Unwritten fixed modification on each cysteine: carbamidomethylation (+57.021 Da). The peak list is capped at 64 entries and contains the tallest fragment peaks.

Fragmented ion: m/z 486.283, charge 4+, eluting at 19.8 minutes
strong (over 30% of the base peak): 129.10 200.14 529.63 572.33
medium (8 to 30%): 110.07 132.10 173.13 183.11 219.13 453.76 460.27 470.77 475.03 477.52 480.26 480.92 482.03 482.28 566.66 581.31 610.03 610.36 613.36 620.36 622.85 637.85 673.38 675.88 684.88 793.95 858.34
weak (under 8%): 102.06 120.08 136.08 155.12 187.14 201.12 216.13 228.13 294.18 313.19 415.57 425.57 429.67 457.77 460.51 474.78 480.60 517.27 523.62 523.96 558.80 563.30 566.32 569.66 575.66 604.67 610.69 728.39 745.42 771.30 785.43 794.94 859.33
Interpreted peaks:
- 102.06: immonium E
- 132.10: y1
- 200.14: a2
- 201.12: y2-H2O
- 219.13: y2
- 228.13: b2
- 313.19: int(KPS)
- 425.57: y11+++
- 457.77: y16++++
- 482.03: p-NH3++++
- 482.28: p-NH3++++ isotope
- 517.27: y9++
- 529.63: y14+++
- 563.30: y5
- 572.33: y15+++
- 581.31: y10++
- 610.03: y16+++
- 610.36: y16+++ isotope
- 637.85: y11++
- 745.42: y13++
- 785.43: y14-NH3++
- 793.95: y14++
Best match: NLKPSKIKQRADSKESL (prob. 0.99)
PTMs: none; Molecular formula: C83H148N26O27; Calculated mass: 1941.1007 Da; Intensity explained: 46%; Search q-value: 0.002; From protein: Microtubule-associated protein 1A (MAP1A, P78559); Location: 307-323; Taxon: Homo sapiens

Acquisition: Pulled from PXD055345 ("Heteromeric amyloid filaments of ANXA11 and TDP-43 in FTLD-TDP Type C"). Organism: Homo sapiens. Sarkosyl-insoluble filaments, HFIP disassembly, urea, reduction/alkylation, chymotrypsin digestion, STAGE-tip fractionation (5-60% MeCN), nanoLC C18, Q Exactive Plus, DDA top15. Experimental condition: material: prefrontal cortex, sarkosyl-insoluble filament extract; clinical group: FTLD-TDP type C; extract: sarkosyl-insoluble, chymotrypsin digest; fraction: 4. The peptides come from proteins digested with chymotrypsin. Acquired on Q Exactive Plus with HCD.